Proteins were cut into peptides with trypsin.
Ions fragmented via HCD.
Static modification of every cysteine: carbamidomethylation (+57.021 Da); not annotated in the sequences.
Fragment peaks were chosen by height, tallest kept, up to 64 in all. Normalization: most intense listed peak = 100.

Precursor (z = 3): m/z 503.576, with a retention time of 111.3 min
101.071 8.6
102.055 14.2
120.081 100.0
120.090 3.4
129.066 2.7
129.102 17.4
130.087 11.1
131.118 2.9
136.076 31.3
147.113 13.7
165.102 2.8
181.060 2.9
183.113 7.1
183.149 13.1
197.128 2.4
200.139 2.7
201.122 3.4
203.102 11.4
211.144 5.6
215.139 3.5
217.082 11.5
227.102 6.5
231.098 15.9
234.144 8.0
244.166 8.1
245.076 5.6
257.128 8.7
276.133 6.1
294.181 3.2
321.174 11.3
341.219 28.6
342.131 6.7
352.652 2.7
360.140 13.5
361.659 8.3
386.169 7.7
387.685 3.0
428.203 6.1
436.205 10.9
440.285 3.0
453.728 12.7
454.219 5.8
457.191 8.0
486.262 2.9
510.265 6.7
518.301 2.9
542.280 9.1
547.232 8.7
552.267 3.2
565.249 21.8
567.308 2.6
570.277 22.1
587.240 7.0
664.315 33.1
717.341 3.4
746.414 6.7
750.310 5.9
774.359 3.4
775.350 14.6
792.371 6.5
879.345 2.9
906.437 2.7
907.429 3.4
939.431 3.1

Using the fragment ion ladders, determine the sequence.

Precursor m/z = 503.576, charge = 3+, neutral mass = 1507.706 Da.

y series, reading in from the C-terminus, initial value water plus a proton (19.018):
y1 147.113: +128.095 = K
y2 234.144: +87.031 = S
y3 321.174: +87.030 = S
y4 436.205: +115.031 = D
y5 565.249: +129.044 = E
y6 664.315: +99.066 = V
y7 792.371: +128.056 = Q
y8 939.431: +147.060 = F
End of the y ladder to MH+: 569.28 = an unresolved gap

b series, N-terminal residue first, counted from a proton (1.007):
b2 231.098: +230.091 = a gap consistent with E + T, or M + V
b3 360.140: +129.042 = E
b4 457.191: +97.051 = P
b5 570.277: +113.086 = L/I
b6 717.341: +147.064 = F

These steps get as far as <gap 230.091>EPLFQVEDSSK, leaving the gaps open. Mass does not tell L from I, so L stands for either.

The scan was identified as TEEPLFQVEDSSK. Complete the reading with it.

- TE: calculated 230.090, observed 230.091
The whole peptide comes to 1507.704 Da, against 1507.706 measured.

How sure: 99%
Marked peaks:
m/z 101.07: immonium Q
m/z 102.06: immonium E
m/z 120.08: immonium F
m/z 129.10: y1-H2O
m/z 130.09: y1-NH3
m/z 147.11: y1
m/z 183.15: internal-PL-CO
m/z 203.10: a2
m/z 211.14: internal-PL
m/z 217.08: internal-ED-CO
m/z 227.10: internal-EP
m/z 231.10: b2
m/z 234.14: y2
m/z 245.08: internal-ED
m/z 276.13: internal-FQ
m/z 321.17: y3
m/z 342.13: b3-H2O
m/z 360.14: b3
m/z 387.69: y7-H2O++
m/z 436.21: y4
m/z 457.19: b4
m/z 542.28: a5
m/z 547.23: y5-H2O
m/z 552.27: b5-H2O
m/z 565.25: y5
m/z 570.28: b5
m/z 664.32: y6
m/z 717.34: b6
m/z 774.36: y7-H2O
m/z 775.35: y7-NH3
m/z 792.37: y7
m/z 939.43: y8